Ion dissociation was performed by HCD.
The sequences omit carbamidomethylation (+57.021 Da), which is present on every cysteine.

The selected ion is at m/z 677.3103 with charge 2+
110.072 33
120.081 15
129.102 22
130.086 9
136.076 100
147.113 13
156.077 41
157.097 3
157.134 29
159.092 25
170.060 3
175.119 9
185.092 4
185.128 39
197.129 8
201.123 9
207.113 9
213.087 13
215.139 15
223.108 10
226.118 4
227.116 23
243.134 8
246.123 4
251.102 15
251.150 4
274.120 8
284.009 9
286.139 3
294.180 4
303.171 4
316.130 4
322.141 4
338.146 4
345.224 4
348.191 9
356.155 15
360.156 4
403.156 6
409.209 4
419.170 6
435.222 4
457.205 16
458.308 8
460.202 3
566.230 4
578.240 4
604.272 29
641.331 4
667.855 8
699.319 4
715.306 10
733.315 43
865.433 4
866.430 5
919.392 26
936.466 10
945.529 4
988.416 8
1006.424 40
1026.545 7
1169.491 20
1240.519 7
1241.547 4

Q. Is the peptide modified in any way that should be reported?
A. Negative.

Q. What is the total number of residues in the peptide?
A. Its length is 11 residues.

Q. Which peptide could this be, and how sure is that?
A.
1) LAYSWEFTEAH 99%

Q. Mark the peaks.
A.
110.07  Imm-H
120.08  Imm-F
136.08  Imm-Y
156.08  y1
157.13  a2
159.09  Imm-W
185.13  b2
223.11  int(YS-CO)
227.12  y2
246.12  int(SW-CO)
251.10  int(YS)
274.12  int(SW)
316.13  int(WE)
322.14  int(AYS)
338.15  y3-H2O
348.19  b3
356.16  y3
435.22  b4
457.21  y4
460.20  y7++
604.27  y5
715.31  y6-H2O
733.32  y6
919.39  y7
988.42  y8-H2O
1006.42  y8
1169.49  y9
1240.52  y10

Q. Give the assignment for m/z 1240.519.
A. The ion y10 gives the peak at m/z 1240.519; it corresponds to the last 10 residues (AYSWEFTEAH), charge 1+.

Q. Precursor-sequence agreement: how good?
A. Calc. m/z 677.3091, error +1.7 ppm.

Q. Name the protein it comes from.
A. Ankyrin repeat and death domain-containing protein 1A (ANKDD1A, Q495B1), residues 431 to 441.